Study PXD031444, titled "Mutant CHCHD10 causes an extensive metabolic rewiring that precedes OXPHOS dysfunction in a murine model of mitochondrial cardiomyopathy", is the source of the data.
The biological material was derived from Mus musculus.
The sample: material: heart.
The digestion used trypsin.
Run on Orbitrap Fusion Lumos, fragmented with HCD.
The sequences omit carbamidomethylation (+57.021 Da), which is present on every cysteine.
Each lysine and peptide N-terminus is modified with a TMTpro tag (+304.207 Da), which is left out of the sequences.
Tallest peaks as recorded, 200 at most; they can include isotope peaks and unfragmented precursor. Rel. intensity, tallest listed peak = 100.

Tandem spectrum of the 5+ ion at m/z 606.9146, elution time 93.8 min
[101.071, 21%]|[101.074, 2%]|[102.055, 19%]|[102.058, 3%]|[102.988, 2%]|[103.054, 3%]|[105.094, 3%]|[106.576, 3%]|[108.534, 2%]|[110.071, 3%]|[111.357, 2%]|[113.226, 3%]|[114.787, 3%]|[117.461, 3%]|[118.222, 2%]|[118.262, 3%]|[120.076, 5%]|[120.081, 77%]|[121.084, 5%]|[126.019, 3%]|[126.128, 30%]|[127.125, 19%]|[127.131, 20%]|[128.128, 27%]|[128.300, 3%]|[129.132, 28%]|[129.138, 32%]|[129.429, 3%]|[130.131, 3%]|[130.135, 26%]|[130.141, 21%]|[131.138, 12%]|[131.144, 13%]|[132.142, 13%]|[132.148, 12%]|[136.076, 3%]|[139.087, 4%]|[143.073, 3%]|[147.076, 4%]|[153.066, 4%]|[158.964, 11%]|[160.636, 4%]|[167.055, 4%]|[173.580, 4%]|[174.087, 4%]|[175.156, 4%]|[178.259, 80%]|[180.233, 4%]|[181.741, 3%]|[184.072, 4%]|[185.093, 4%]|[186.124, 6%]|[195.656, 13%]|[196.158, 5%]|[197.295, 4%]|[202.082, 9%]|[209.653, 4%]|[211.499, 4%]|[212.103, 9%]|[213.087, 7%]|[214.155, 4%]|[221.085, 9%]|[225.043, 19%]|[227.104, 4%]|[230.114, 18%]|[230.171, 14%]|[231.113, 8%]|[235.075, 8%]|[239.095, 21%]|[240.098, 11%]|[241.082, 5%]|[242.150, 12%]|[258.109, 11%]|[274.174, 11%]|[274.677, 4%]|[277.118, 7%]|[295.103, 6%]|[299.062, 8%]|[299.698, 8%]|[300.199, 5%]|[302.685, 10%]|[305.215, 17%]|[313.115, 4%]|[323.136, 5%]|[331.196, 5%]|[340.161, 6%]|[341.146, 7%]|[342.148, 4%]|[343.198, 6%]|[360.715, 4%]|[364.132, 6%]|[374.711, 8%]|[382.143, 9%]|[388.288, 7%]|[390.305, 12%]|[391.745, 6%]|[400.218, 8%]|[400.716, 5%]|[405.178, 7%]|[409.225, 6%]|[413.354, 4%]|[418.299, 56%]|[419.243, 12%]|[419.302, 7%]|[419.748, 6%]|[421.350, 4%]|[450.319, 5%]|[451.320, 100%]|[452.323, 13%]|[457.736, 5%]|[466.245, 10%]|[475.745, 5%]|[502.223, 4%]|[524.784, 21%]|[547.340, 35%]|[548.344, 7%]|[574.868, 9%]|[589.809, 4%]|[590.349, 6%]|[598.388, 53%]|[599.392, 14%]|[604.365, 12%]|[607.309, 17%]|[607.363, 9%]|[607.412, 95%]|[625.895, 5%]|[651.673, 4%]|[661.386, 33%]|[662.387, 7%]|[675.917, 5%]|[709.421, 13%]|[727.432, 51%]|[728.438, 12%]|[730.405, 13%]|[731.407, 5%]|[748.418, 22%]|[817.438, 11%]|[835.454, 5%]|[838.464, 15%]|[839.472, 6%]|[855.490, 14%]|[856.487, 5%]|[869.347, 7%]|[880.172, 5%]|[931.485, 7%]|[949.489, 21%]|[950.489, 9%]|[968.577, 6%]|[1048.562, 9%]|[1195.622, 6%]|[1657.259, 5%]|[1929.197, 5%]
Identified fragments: 101.071 -> immonium Q, 102.055 -> immonium E, 120.081 -> immonium F, 121.084 -> immonium F M+1, 126.128 -> tag reporter, 127.125 -> tag reporter, 127.131 -> tag reporter, 128.128 -> tag reporter, 129.132 -> tag reporter, 129.138 -> tag reporter, 130.131 -> tag reporter, 130.135 -> tag reporter, 130.141 -> tag reporter, 131.138 -> tag reporter, 131.144 -> tag reporter, 132.142 -> tag reporter, 132.148 -> tag reporter, 174.087 -> int. SN-CO, 184.072 -> int. SN-H2O, 202.082 -> int. SN, 212.103 -> int. QT-H2O, 214.155 -> int. QI-CO, 230.114 -> int. QT, 235.075 -> int. SM[+15.9949], 240.098 -> int. EQ-H2O, 242.150 -> int. QI, 258.109 -> int. EQ, 277.118 -> int. FE, 299.698 -> y2^2, 300.199 -> y2^2 M+1, 305.215 -> whole tag, 343.198 -> int. TQI, 364.132 -> int. FSM[+15.9949]-H2O, 382.143 -> int. FSM[+15.9949], 390.305 -> a1, 405.178 -> int. FEQ, 418.299 -> b1, 419.243 -> y4-H2O^2, 419.302 -> b1 M+1, 419.748 -> y4-H2O^2 M+1, 451.320 -> y1, 452.323 -> y1 M+1, 547.340 -> b2, 548.344 -> b2 M+1, 598.388 -> y2, 599.392 -> y2 M+1, 604.365 -> b3, 661.386 -> b4, 662.387 -> b4 M+1, 709.421 -> y3-H2O, 727.432 -> y3, 728.438 -> y3 M+1, 730.405 -> b5-H2O, 731.407 -> b5-H2O M+1, 748.418 -> b5, 817.438 -> b6-H2O, 835.454 -> b6, 838.464 -> y4-NH3, 839.472 -> y4-NH3 M+1, 855.490 -> y4, 856.487 -> y4 M+1, 931.485 -> b7-H2O, 949.489 -> b7, 950.489 -> b7 M+1, 968.577 -> y5, 1048.562 -> b8, 1195.622 -> b9
Ranking:
#1 IEGGSSNVFSM[+15.9949]FEQTQIQEFK - firm, 99%
Modifications: oxidation on M11; Formula: C122[13C]14H210N28[15N]4O43S; Monoisotopic mass: 3029.5301 Da; Mass error: +2.1 ppm; Share of listed intensity explained: 63%; Bond coverage: 14 of 20; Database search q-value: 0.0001; Stretches of unproven order: S10-Q16